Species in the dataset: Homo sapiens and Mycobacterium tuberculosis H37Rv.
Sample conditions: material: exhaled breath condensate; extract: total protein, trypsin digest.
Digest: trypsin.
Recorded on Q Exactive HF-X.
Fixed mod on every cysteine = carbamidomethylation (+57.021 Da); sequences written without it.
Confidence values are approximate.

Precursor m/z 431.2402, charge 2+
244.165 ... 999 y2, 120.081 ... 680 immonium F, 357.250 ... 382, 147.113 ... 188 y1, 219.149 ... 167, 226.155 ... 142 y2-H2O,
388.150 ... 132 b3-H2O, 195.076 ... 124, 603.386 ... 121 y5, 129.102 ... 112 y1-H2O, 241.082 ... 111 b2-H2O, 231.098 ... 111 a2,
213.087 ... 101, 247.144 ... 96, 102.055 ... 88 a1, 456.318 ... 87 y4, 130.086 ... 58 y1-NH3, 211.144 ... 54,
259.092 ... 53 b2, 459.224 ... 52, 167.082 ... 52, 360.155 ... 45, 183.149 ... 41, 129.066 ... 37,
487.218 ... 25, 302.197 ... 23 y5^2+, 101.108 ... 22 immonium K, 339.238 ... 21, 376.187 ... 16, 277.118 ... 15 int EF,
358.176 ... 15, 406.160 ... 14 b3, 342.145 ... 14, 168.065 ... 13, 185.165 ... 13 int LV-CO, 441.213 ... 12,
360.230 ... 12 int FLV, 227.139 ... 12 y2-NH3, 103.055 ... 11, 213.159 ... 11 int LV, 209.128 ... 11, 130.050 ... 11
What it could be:
  EEFLVPK - weak, 50%
  EEFVLPK - weak, 40%
Precursor neutral mass: 860.466 Da